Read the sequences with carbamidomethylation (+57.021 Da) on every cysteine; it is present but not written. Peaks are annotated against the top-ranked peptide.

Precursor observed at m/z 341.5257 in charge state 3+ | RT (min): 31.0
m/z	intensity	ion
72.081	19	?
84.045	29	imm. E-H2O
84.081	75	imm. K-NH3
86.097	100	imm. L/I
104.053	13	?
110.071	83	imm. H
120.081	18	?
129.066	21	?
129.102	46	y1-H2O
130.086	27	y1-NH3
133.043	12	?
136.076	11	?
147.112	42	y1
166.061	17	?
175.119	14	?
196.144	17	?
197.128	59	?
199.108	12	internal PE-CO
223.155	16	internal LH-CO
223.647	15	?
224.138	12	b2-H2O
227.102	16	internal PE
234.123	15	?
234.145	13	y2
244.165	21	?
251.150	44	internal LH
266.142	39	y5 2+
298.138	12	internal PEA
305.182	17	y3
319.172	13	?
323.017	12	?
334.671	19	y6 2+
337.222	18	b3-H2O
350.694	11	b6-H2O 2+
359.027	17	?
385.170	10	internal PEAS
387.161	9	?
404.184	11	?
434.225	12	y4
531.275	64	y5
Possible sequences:
1) QILHPEASK (99%)
Modifications: none
Monoisotopic mass: 1021.5556 Da
Matched intensity: 70%
Backbone bonds with an ion: 6 of 8
From protein: Epithelial splicing regulatory protein 1 (Esrp1, Q3US41)
Location: 116-124
Species: Mus musculus

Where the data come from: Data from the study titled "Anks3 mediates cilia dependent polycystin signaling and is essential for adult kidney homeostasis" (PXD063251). The origin of the sample is Mus musculus. The study asks how Anks3 mediates cilia-dependent polycystin signaling in the kidney. Anks3 was immunoprecipitated from primary kidney cell cultures of an inducible Pkd1 conditional mouse line, with (Pkd1 knockout) or without (wild type) in vitro doxycycline induction, three mice each. The Anks3 interactors and phosphorylation changes were compared by label-free proteomics. Anti-Anks3 immunoprecipitation with Protein G magnetic beads; SDS-PAGE, 75 kDa band excised, in-gel reduction, alkylation and trypsin digestion; nanoACQUITY C18 nanoLC, Orbitrap HCD MS/MS, label-free quantitation, triplicate injections. Experimental condition: strain: Pkd1 flox/flox; Pax8rtTA; TetOCre; material: primary kidney cell culture; extract: anti-Anks3 immunoprecipitate, 75 kDa gel band. The sample was digested using trypsin. MS/MS acquired on Q Exactive Plus.